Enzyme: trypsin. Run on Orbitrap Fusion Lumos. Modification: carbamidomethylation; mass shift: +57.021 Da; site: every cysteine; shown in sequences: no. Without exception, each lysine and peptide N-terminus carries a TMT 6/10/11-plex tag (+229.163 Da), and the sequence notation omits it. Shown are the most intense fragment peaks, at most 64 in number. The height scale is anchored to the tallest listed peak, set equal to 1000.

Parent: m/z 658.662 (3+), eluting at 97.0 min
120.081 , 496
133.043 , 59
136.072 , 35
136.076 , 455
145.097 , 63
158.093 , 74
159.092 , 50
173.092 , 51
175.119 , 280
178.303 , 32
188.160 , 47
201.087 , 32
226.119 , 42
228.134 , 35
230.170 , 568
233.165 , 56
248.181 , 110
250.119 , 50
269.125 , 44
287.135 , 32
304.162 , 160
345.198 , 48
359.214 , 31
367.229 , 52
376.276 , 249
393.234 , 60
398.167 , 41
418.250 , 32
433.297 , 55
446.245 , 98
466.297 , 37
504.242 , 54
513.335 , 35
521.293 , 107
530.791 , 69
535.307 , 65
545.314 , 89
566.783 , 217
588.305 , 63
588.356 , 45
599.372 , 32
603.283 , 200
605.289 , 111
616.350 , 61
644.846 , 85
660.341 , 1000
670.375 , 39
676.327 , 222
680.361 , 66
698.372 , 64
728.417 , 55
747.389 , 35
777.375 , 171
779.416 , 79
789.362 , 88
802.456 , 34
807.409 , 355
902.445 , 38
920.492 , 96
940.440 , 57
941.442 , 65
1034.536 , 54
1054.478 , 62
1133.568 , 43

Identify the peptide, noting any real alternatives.
DTVDFLNYTATAEER
Reliability: 0.99
Competing matches: none in contention

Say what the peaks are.
175.119 -> y1; 304.162 -> y2; 504.242 -> y4; 605.289 -> y5; 676.327 -> y6; 777.375 -> y7; 940.440 -> y8; 1054.478 -> y9; 345.198 -> b1; 446.245 -> b2; 545.314 -> b3; 660.341 -> b4; 807.409 -> b5; 920.492 -> b6; 1034.536 -> b7; 158.093 -> y1-NH3; 287.135 -> y2-NH3; 418.250 -> a2; 779.416 -> a5; 145.097 -> int. TA-CO; 173.092 -> int. TA; 201.087 -> int. AE; 228.134 -> int. LN; 120.081 -> imm. F; 136.076 -> imm. Y; 230.170 -> intact tag; 941.442 -> y8 13C

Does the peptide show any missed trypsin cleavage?
It has none.

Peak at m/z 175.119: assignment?
At m/z 175.119 the ion is y1, which denotes the last residue (R), charge 1+.